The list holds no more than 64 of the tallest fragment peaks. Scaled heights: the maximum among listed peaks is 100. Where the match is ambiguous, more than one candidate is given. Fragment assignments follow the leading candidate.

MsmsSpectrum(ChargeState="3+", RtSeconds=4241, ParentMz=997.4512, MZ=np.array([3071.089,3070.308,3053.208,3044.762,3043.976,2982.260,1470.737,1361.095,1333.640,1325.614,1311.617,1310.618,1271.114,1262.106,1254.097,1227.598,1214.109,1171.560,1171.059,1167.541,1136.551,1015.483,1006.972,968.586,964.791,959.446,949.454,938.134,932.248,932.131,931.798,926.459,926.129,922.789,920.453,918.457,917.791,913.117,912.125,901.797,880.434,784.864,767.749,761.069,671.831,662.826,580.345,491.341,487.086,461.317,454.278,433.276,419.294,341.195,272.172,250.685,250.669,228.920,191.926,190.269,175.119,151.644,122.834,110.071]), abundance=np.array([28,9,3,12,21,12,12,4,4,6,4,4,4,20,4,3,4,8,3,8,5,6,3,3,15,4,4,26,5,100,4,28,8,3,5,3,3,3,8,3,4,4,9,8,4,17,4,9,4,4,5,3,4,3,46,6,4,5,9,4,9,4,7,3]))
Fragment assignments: y_1+ +R 175.119 | y_2+ +P 272.172 | b_1+ +(tmtpro)-R 461.317 | b_6+ 968.586 | b_10+ 1470.737 | b_15++ 1015.483 | b_17++ +LE 1136.551 | y_3-H3PO4+ 341.195 | y_4-H3PO4+ 454.278 | b_14-NH3++ 949.454 | b_15-NH3++ 1006.972 | b_18-H3PO4++ 1171.059 | b_19-H3PO4++ 1227.598 | parent-H3PO4+++ 964.791 | b_18-H3PO4++ M+1 1171.560
Likeliest peptide: (tmtpro)-RPLAPEEEEDAGC(cam)RDLES(ph)LS(ph)PR
Match confidence: 0.90
Competing matches: none in contention
Mods: a TMTpro tag on the N-terminus, carbamidomethylation on C13, phosphorylation on S18 and phosphorylation on S20 | Elemental formula: C111[13C]7H195N33[15N]2O49P2S | Theoretical neutral mass: 2989.3214 Da | Precursor mass error: +3.5 ppm | Intensity explained: 22% | Bonds covered: 7 of 21 | Protein's organism: Mus musculus | Residues the ladder does not order: P2-E6, E7-D10, A11-D15, L16-E17, S18-S20

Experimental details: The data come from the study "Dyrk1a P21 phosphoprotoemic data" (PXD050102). The sample was obtained from Mus musculus. Whole brains snap-frozen, trypsin-digested, fractionated by solid-phase extraction; phosphopeptides enriched by site-specific antibody immunoaffinity (protein A beads); LC-MS/MS on Orbitrap Fusion. Recorded for this sample: material: whole brain; time: postnatal day 21; extract: phosphopeptide immunoaffinity enrichment. enzyme=trypsin. Recorded with HCD fragmentation (instrument: Orbitrap Fusion).